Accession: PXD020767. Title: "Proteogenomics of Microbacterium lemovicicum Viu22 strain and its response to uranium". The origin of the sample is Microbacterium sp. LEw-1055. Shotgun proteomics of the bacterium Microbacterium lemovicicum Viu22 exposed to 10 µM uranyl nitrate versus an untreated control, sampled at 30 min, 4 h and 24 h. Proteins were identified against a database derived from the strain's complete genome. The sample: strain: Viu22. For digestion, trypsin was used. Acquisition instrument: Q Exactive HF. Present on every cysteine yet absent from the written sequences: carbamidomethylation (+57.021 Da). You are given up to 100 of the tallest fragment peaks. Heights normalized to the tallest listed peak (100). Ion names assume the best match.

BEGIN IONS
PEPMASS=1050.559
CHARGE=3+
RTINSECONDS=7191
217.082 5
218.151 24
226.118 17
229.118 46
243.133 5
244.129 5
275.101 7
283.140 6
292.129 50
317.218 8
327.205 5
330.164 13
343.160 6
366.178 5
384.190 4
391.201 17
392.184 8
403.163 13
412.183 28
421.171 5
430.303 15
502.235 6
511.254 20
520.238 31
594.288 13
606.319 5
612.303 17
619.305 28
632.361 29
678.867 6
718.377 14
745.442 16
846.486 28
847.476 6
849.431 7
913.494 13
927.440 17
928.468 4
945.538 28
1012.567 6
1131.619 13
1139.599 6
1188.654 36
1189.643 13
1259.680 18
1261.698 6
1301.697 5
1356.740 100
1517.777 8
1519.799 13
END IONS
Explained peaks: 218.151: y2, 317.218: y3, 430.303: y4, 632.361: y6, 745.442: y7, 846.486: y8, 1131.619: y11, 1188.654: y12, 1259.680: y13, 1356.740: y14, 678.867: y14++, 1519.799: y15, 229.118: b2, 392.184: b3, 520.238: b4, 619.305: b5, 718.377: b6, 1301.697: b11, 1517.777: b13, 502.235: b4-H2O, 928.468: b8-NH3, 217.082: int(SE), 226.118: int(PAG), 243.133: int(EL), 244.129: int(DK), 283.140: int(PAGG), 292.129: int(YQ), 330.164: int(LSE), 343.160: int(NLD), 403.163: int(EYQ-H2O), 412.183: int(PAGGE), 421.171: int(EYQ), 511.254: int(PAGGEV)
Putative peptide: VEYQVVNLDKLSELYPAGGEVTISDLVAK
Match probability: 0.99
Other possibilities: none close
Modified residues: none
Calculated mass: 3148.6544 Da
Intensity explained: 78%
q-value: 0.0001
Observed mass: 3148.655 Da